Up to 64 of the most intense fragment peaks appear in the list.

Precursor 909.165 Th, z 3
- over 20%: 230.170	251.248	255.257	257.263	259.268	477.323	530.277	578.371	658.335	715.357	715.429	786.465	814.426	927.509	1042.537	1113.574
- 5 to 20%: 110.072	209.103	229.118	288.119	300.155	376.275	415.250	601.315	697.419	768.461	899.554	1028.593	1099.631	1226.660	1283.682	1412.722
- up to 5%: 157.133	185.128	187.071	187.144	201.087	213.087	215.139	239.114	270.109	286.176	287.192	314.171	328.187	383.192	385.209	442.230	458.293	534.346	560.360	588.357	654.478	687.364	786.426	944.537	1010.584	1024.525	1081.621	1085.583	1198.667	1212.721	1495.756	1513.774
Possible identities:
  [TMT6plex]-GQDAGGVLDAIGETIAEIAHTTK[TMT6plex] [almost certain, 99%]
Matched intensity: 88%
Stretches of unproven order: none
Annotation:
imm. H	110.072
internal AI-CO	157.133
internal AI	185.128
internal DA	187.071
internal TI-CO	187.144
internal AE	201.087
internal AH	209.103
internal TI	215.139
internal LD	229.118
intact tag	230.170
internal HT	239.114
internal GET-H2O	270.109
internal TIA	286.176
b1	287.192
internal GET	288.119
internal LDA	300.155
internal IAE	314.171
internal VLD	328.187
y1	376.275
internal GVLD	385.209
b2	415.250
y2	477.323
b3	530.277
y3-H2O	560.360
y3	578.371
b4	601.315
b5	658.335
a6	687.364
y4-H2O	697.419
b6	715.357
y4	715.429
y5-H2O	768.461
a7	786.426
y5	786.465
b7	814.426
y6	899.554
b8	927.509
y7-H2O	1010.584
b9-H2O	1024.525
y7	1028.593
b9	1042.537
y8-H2O	1081.621
a10	1085.583
y8	1099.631
b10	1113.574
a11	1198.667
y9	1212.721
b11	1226.660
b12	1283.682
b13	1412.722
b14-H2O	1495.756
b14	1513.774

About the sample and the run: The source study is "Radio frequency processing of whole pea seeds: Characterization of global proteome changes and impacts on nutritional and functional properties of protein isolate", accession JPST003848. The sample was obtained from Lathyrus oleraceus subsp. oleraceus. Sample details: material: seed protein isolate. Digestion was done with trypsin. The experiment used Q Exactive as its mass spectrometer.